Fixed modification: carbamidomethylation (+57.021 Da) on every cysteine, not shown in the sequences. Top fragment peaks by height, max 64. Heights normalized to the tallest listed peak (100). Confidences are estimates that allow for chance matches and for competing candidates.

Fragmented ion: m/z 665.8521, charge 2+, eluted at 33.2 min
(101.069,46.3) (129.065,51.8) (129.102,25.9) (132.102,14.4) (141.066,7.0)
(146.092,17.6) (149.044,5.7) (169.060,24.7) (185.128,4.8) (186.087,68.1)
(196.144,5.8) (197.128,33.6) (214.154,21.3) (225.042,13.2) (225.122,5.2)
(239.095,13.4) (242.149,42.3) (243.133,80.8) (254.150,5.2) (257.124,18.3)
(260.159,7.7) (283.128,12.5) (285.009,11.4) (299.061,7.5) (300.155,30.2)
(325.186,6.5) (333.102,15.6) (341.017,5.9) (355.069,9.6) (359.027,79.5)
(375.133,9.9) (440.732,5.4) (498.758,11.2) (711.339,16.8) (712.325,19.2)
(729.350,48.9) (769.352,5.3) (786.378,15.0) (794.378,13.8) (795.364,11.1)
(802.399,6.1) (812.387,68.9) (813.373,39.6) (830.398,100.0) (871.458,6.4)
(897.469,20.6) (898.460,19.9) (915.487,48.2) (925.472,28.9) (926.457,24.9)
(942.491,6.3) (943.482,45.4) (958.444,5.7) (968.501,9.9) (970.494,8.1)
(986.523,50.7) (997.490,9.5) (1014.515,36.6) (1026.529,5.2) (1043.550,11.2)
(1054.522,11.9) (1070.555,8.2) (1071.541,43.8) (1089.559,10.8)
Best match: QITRDDTIAGQL
Confidence: 99%
Other possibilities: none in contention
PTMs: none | Share of listed intensity explained: 67% | Cleavages seen: 7 of 11 | From protein: Putative 2C-like protein phosphatase (PA4673.14, C6JW52) | Measured neutral mass: 1329.690 Da | Cleavage: one end was not made by the enzyme | Order taken from the database: Q1-I2, T3-D6
Annotated peaks:
(101.069,46.3) [unassigned] (129.065,51.8) [internal AG] (129.102,25.9) [unassigned] (132.102,14.4) [y1] (141.066,7.0) [unassigned]
(146.092,17.6) [unassigned] (149.044,5.7) [unassigned] (169.060,24.7) [unassigned] (185.128,4.8) [internal IA] (186.087,68.1) [internal GQ]
(196.144,5.8) [unassigned] (197.128,33.6) [unassigned] (214.154,21.3) [a2] (225.042,13.2) [unassigned] (225.122,5.2) [b2-17]
(239.095,13.4) [unassigned] (242.149,42.3) [b2] (243.133,80.8) [y2-17] (254.150,5.2) [unassigned] (257.124,18.3) [internal AGQ]
(260.159,7.7) [y2] (283.128,12.5) [unassigned] (285.009,11.4) [unassigned] (299.061,7.5) [unassigned] (300.155,30.2) [y3-17]
(325.186,6.5) [b3-18] (333.102,15.6) [unassigned] (341.017,5.9) [unassigned] (355.069,9.6) [unassigned] (359.027,79.5) [unassigned]
(375.133,9.9) [unassigned] (440.732,5.4) [unassigned] (498.758,11.2) [b9-18^2] (711.339,16.8) [b6-18] (712.325,19.2) [b6-17]
(729.350,48.9) [b6] (769.352,5.3) [unassigned] (786.378,15.0) [unassigned] (794.378,13.8) [unassigned] (795.364,11.1) [unassigned]
(802.399,6.1) [a7] (812.387,68.9) [b7-18] (813.373,39.6) [b7-17] (830.398,100.0) [b7] (871.458,6.4) [unassigned]
(897.469,20.6) [unassigned] (898.460,19.9) [unassigned] (915.487,48.2) [a8] (925.472,28.9) [b8-18] (926.457,24.9) [b8-17]
(942.491,6.3) [unassigned] (943.482,45.4) [b8] (958.444,5.7) [unassigned] (968.501,9.9) [unassigned] (970.494,8.1) [y9-18]
(986.523,50.7) [a9] (997.490,9.5) [b9-17] (1014.515,36.6) [b9] (1026.529,5.2) [unassigned] (1043.550,11.2) [a10]
(1054.522,11.9) [b10-17] (1070.555,8.2) [unassigned] (1071.541,43.8) [b10] (1089.559,10.8) [y10]

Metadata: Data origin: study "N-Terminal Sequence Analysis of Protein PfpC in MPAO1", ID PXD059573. Taxonomy: Pseudomonas aeruginosa PAO1. A Coomassie-stained gel band of the protein PfpC from Pseudomonas aeruginosa MPAO1 was digested in-gel and analysed by LC-MS/MS. The aim was to map its N-terminal sequence and detect its degradation. Experimental condition: strain: MPAO1; extract: in-gel protease digest. The digestion used chymotrypsin. Instrument = Q Exactive HF.